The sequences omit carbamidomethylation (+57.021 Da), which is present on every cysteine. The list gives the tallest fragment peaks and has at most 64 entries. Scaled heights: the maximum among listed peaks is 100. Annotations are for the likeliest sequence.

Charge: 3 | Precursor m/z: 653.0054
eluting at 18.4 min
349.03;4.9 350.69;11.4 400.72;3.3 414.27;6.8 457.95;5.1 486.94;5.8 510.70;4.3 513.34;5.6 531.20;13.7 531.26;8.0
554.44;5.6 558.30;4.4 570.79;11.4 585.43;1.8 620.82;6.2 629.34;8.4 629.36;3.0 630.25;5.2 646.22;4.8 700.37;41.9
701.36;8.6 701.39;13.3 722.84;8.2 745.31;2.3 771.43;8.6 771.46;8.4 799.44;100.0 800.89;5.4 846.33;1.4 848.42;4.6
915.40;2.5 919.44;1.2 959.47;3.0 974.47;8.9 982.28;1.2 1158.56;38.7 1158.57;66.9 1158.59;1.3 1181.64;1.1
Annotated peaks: 799.44 [b9] | 700.37 [b8] | 1158.56 [y12] | 350.69 [b8++] | 570.79 [y12-H2O++] | 974.47 [y10] | 629.34 [b7] | 771.46 [a9] | 722.84 [b16++] | 531.26 [y11++] | 414.27 [y4] | 620.82 [y13-NH3++] | 513.34 [y5] | 558.30 [b6]
Call: RATSAAAAVPSGSSDDVPVAK
Chance of being right: 0.90
Calculated monoisotopic mass: 1955.9912 Da | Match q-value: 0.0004 | Source protein: Uncharacterized protein (CHLRE_12g515700v5, A0A2K3D3S9) | Location: 61-81 | Protein's organism: Chlamydomonas reinhardtii | Observed mass: 1955.994 Da

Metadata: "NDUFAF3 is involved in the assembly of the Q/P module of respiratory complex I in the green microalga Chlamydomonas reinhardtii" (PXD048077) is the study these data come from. Biological source: Chlamydomonas reinhardtii. Experimental condition: material: purified mitochondria; extract: immunoprecipitation eluate. Cleaved with trypsin. The data come from Q Exactive.